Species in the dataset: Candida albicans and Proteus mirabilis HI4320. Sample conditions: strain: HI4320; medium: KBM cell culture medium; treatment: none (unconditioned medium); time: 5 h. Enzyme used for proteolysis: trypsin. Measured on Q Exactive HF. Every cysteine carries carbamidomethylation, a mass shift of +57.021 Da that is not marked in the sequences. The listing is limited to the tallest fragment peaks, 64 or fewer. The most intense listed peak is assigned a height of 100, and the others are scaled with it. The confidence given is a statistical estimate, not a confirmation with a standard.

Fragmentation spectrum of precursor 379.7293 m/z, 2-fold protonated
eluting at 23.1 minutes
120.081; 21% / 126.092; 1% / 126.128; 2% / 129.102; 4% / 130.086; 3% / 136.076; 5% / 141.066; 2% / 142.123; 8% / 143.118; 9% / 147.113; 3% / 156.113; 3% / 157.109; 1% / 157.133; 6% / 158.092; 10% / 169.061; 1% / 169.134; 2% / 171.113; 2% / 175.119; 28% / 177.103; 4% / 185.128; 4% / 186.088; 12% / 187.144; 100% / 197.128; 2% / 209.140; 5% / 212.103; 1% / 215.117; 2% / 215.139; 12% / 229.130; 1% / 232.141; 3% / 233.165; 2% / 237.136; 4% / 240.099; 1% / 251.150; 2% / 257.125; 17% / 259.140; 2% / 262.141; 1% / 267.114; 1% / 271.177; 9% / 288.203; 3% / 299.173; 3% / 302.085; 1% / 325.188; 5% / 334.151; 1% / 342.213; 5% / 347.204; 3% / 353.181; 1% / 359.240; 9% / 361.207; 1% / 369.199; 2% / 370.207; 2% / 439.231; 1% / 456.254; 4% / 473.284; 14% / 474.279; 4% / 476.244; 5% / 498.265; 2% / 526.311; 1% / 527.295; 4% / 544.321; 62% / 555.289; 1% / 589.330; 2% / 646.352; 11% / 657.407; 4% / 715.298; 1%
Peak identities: y1-H2O = 157.109, LA-CO internal = 157.133, y1-NH3 = 158.092, y1 = 175.119, LA internal = 185.128, AN internal = 186.088, a2 = 187.144, b2-H2O = 197.128, b2 = 215.139, ANA internal = 257.125, y2-NH3 = 271.177, y2 = 288.203, LAN internal = 299.173, y3-NH3 = 342.213, y3 = 359.240, LANA internal = 370.207, y4-NH3 = 456.254, y4 = 473.284, y5-NH3 = 527.295, y5 = 544.321, y6 = 657.407
Ranking:
1. TLANAIR (99%)
Elemental formula: C32H59N11O10
Monoisotopic mass: 757.4446 Da
Share of listed intensity explained: 69%
Bond coverage: 6 of 6
Protein's organism: Proteus mirabilis
Stretches of unproven order: none